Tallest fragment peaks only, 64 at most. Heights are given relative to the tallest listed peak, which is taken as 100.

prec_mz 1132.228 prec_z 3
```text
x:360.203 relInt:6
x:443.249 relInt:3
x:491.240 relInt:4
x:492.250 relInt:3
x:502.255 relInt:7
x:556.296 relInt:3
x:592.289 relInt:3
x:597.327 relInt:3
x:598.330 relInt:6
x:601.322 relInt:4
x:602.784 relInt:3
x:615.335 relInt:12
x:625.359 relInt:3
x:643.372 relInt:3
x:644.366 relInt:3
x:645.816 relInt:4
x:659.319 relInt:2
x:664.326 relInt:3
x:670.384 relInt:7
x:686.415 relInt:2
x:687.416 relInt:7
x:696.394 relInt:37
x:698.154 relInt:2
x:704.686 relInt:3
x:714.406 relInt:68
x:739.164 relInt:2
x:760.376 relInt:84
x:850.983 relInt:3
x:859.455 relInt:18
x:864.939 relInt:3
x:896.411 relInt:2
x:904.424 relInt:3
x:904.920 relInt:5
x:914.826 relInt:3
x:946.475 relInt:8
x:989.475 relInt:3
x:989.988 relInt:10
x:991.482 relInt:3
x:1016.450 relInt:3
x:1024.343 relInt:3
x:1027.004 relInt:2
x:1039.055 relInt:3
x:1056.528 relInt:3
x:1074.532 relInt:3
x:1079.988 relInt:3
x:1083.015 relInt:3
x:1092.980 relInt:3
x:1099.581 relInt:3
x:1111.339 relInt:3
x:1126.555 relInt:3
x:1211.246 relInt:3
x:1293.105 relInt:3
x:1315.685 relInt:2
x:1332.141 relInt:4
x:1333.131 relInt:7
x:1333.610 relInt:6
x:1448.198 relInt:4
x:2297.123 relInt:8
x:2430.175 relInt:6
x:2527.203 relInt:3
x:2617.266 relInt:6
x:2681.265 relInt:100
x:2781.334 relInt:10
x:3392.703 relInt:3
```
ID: ATLTDLVPGTEYGVGISAVM(+15.99)NSQQSVPATMNAR 90%
Chemical formula: C143H236N40O51S2 | Calculated monoisotopic mass: 3393.6545 Da | Explained intensity: 72% | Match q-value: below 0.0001 | From protein: Tenascin-R (TNR, Q92752) | Residues: 651-683 | Organism: Homo sapiens | Residues whose order the peaks leave open: A1-D5, P8-G9, T10-E11, Y12-V14, G15-I16, S17-Q23, P27-A28, N31-R33
Explained peaks:
```text
x:360.203 relInt:6 ion:y3
x:443.249 relInt:3 ion:internal LTDL
x:491.240 relInt:4 ion:y4
x:492.250 relInt:3 ion:?
x:502.255 relInt:7 ion:b5
x:556.296 relInt:3 ion:?
x:592.289 relInt:3 ion:y5
x:597.327 relInt:3 ion:b6-H2O
x:598.330 relInt:6 ion:?
x:601.322 relInt:4 ion:?
x:602.784 relInt:3 ion:?
x:615.335 relInt:12 ion:b6
x:625.359 relInt:3 ion:?
x:643.372 relInt:3 ion:?
x:644.366 relInt:3 ion:?
x:645.816 relInt:4 ion:?
x:659.319 relInt:2 ion:?
x:664.326 relInt:3 ion:?
x:670.384 relInt:7 ion:?
x:686.415 relInt:2 ion:?
x:687.416 relInt:7 ion:?
x:696.394 relInt:37 ion:b7-H2O
x:698.154 relInt:2 ion:?
x:704.686 relInt:3 ion:?
x:714.406 relInt:68 ion:b7
x:739.164 relInt:2 ion:?
x:760.376 relInt:84 ion:y7
x:850.983 relInt:3 ion:?
x:859.455 relInt:18 ion:y8
x:864.939 relInt:3 ion:?
x:896.411 relInt:2 ion:?
x:904.424 relInt:3 ion:y17²⁺
x:904.920 relInt:5 ion:y17²⁺ M+1
x:914.826 relInt:3 ion:?
x:946.475 relInt:8 ion:y9
x:989.475 relInt:3 ion:y19²⁺
x:989.988 relInt:10 ion:?
x:991.482 relInt:3 ion:?
x:1016.450 relInt:3 ion:?
x:1024.343 relInt:3 ion:?
x:1027.004 relInt:2 ion:?
x:1039.055 relInt:3 ion:?
x:1056.528 relInt:3 ion:y10-H2O
x:1074.532 relInt:3 ion:y10
x:1079.988 relInt:3 ion:?
x:1083.015 relInt:3 ion:?
x:1092.980 relInt:3 ion:?
x:1099.581 relInt:3 ion:?
x:1111.339 relInt:3 ion:?
x:1126.555 relInt:3 ion:p-NH3³⁺
x:1211.246 relInt:3 ion:?
x:1293.105 relInt:3 ion:?
x:1315.685 relInt:2 ion:?
x:1332.141 relInt:4 ion:y26-H2O²⁺
x:1333.131 relInt:7 ion:?
x:1333.610 relInt:6 ion:?
x:1448.198 relInt:4 ion:?
x:2297.123 relInt:8 ion:y22
x:2430.175 relInt:6 ion:?
x:2527.203 relInt:3 ion:y24
x:2617.266 relInt:6 ion:b26-H2O
x:2681.265 relInt:100 ion:y26
x:2781.334 relInt:10 ion:?
x:3392.703 relInt:3 ion:?
```

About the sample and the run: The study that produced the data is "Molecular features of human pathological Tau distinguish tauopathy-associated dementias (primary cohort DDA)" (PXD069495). Sample source (organism): Homo sapiens. Sample details: material: cerebral cortex; clinical group: Alzheimer disease; extract: sarkosyl-insoluble fraction. Digest: trypsin. The instrument used was timsTOF Pro.